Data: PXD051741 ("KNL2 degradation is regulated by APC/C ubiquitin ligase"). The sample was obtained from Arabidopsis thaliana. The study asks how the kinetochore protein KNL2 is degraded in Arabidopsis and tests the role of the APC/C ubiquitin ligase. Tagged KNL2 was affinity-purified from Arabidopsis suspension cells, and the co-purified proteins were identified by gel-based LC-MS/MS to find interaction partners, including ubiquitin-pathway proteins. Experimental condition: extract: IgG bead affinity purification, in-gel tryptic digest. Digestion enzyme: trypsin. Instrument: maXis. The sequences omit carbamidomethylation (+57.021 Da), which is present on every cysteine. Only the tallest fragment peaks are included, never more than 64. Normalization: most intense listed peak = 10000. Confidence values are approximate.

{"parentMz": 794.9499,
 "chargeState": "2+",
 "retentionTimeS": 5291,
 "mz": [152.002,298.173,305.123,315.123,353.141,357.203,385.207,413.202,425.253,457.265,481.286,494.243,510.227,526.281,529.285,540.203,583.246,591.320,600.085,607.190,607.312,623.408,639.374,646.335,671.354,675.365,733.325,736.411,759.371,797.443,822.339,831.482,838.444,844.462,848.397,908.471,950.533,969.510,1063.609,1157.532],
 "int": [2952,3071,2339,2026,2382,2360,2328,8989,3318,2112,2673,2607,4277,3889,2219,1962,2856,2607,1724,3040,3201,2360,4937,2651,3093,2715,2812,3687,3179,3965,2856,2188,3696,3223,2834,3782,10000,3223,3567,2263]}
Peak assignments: 385.207 a4, 413.202 b4, 510.227 y4, 526.281 b5, 639.374 b6, 736.411 y6, 950.533 y8, 1063.609 y9
Assignment: (+26)-SGELLLLTLIYDGR
ID confidence: about even